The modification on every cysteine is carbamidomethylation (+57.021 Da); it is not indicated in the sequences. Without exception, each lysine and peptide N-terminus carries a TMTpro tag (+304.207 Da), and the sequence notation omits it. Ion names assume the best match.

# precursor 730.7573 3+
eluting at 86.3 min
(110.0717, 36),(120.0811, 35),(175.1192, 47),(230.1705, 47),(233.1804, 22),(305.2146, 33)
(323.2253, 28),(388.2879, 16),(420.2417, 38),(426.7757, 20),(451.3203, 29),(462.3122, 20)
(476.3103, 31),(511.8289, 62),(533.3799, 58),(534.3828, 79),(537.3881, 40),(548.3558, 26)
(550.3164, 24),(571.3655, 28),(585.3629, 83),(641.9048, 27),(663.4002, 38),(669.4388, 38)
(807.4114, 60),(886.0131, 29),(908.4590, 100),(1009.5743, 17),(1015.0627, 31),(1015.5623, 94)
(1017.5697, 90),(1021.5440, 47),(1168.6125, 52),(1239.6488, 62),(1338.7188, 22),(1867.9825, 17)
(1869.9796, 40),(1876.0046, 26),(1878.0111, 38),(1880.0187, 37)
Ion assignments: 175.1192 y1 | 807.4114 y9 | 908.4590 y10 | 1021.5440 y11 | 1168.6125 y12 | 1239.6488 y13 | 1338.7188 y14 | 886.0131 y15++ | 420.2417 b1 | 426.7757 b2++ | 476.3103 b3++ | 511.8289 b4++ | 585.3629 b5++ | 641.9048 b6++ | 120.0811 imm(F) | 305.2146 intact tag
Ranked matches:
- DKVAFITGGGSGIGFR 0.99
PTMs: only the fixed ones
Chemical formula: C87[13C]14H162N22[15N]4O27
Calculated mass: 2189.2454 Da
Mass error: +2.1 ppm
Backbone bonds with an ion: 8 of 15
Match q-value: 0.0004
Organism: Homo sapiens
Measured neutral mass: 2189.250 Da
Order not fixed by the main ion series: G8-F15

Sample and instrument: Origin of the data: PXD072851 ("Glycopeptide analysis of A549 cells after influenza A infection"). The sample: organism: Homo sapiens; influenza A virus; strain: A549; material: cells; fraction: F14. The enzyme used for digestion was trypsin. Spectra were acquired by HCD fragmentation.